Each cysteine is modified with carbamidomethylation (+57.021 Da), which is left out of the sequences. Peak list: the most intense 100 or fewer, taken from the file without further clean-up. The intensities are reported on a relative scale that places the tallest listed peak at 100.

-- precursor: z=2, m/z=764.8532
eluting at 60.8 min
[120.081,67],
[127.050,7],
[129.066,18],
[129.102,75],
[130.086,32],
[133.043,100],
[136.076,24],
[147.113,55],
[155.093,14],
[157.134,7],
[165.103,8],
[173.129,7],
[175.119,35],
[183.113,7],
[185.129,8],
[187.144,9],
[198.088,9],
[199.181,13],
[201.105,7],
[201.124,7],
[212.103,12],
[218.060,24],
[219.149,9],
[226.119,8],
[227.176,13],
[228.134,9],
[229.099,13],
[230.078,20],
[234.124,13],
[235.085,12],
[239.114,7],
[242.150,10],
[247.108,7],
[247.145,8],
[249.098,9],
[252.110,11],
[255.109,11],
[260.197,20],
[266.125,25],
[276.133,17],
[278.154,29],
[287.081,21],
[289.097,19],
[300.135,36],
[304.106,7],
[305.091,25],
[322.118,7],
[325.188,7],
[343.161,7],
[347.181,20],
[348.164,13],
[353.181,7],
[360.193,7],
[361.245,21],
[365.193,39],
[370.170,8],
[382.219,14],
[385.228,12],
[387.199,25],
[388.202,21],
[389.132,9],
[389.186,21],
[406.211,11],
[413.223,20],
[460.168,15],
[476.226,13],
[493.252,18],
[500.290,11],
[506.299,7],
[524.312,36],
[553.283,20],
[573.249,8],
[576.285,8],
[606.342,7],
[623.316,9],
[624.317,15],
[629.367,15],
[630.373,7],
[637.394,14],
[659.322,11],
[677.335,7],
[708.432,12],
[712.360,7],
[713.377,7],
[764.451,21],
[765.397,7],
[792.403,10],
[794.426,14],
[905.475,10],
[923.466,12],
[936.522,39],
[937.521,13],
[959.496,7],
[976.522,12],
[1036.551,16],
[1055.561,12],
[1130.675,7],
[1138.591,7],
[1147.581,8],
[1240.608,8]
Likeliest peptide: GACGSCPMAIYTLK
Confidence: confident
Modified residues: only the fixed ones; Molecular formula: C64H105N17O20S3; Precursor mass error: +2.3 ppm; Backbone bonds with an ion: 9 of 13; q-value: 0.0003; Species: Treponema denticola; Residues whose order the peaks leave open: G1-A2, G4-C6, P7-M8
Labelled peaks:
147.113  y_1
260.197  y_2
361.245  y_3
524.312  y_4
637.394  y_5
708.432  y_6
936.522  y_8
1240.608  y_11
129.066  b_2
289.097  b_3
129.102  y_1-18
130.086  y_1-17
506.299  y_4-18
133.043  imm. C(cam)
136.076  imm. Y
937.521  y_8 isotope

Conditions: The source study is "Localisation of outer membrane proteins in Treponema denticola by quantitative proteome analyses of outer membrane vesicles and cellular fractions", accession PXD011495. The sample comes from Treponema denticola ATCC 35405. Sample conditions: strain: ATCC 35405. Digestion protease: trypsin. Acquisition details: instrument Q Exactive, fragmentation HCD.